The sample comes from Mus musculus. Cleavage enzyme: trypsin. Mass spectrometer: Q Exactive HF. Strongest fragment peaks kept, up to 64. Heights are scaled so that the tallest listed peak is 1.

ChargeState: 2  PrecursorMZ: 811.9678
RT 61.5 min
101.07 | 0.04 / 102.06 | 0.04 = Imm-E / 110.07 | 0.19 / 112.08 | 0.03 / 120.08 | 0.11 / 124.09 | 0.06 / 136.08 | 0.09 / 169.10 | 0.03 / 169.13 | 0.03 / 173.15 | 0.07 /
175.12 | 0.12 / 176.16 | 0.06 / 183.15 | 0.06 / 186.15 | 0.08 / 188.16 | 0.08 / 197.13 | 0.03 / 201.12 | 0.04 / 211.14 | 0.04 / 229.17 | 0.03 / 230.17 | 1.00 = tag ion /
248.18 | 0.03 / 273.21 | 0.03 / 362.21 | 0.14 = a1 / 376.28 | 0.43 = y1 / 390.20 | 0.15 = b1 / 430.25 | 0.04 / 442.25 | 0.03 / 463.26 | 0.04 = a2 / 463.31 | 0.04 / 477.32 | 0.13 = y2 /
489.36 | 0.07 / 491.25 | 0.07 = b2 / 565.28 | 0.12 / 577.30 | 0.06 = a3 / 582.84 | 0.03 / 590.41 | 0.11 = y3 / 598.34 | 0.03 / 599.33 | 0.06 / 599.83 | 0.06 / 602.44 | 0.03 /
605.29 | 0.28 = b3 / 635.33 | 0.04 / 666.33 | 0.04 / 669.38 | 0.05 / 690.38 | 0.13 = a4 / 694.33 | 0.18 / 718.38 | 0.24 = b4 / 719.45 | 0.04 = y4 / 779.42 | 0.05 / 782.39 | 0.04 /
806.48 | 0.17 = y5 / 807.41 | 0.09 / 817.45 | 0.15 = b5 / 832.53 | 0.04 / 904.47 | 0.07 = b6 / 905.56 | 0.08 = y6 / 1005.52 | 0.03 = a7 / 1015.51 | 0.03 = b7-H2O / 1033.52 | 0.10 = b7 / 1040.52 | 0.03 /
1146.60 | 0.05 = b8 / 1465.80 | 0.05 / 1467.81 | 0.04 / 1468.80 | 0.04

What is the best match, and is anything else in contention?
(tmt)-C(cam)TNLVSELTK(tmt)
P(correct): 0.99
Alternative assignments: none found

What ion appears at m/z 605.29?
Identity of m/z 605.29: b3 - the first 3 residues (CTN), charge 1+.

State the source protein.
Actin-binding Rho-activating protein (Abra, Q8BUZ1), residues 157 to 166.

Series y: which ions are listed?
y1, y2, y3, y4, y5 and y6.

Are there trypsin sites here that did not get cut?
No missed sites.